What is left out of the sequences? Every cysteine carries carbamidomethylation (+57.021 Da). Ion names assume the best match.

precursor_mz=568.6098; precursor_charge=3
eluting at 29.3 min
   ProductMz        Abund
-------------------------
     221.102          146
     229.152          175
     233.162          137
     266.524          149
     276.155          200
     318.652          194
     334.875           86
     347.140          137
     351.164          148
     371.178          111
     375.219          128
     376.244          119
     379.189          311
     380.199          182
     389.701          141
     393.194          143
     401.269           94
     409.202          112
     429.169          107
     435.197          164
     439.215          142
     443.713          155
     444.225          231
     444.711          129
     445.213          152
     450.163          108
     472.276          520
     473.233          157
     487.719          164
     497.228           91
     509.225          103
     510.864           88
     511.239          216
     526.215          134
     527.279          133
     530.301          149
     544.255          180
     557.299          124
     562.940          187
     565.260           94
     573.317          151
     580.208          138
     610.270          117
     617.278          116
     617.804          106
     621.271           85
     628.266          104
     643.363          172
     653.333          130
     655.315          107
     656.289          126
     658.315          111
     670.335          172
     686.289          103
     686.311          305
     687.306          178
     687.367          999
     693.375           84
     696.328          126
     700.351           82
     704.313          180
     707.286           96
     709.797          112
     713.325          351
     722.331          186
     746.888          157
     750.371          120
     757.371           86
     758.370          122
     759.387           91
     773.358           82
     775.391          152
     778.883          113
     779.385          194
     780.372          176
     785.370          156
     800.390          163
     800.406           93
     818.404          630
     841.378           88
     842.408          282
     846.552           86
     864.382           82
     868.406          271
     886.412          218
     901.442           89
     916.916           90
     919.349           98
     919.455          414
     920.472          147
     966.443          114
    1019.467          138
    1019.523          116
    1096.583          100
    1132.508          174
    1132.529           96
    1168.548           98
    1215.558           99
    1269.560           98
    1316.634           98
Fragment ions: y2+ 276.155 | y3+ 375.219 | y4+ 472.276 | y5+ 573.317 | y6+ 687.367 | y7+ 818.404 | y8+ 919.455 | y11++ 658.315 | y12++ 722.331 | y13++ 778.883 | b5+ 686.311 | b6+ 785.370 | b6++ 393.194 | b7+ 886.412 | b7++ 443.713 | y6-NH3+ 670.335 | y7-H2O+ 800.390 | y8-H2O+ 901.442 | y12-H2O++ 713.325 | b7-H2O+ 868.406 | b7-NH3++ 435.197 | a2+ 233.162 | parent-NH3+++ 562.940 | internal-TMN 347.140 | y13++ M+1 779.385
Best candidate: FLQHCVTMNTPVEK
Assignment confidence: firm
Modifications: only the fixed ones
Error: -5.6 ppm
Cleavages seen: 11 of 13
Termini: one end was not made by the enzyme

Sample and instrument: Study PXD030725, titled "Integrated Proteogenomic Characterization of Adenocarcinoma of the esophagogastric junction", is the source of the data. Sample species: Homo sapiens. For digestion, trypsin was used. MS instrument: autoflex.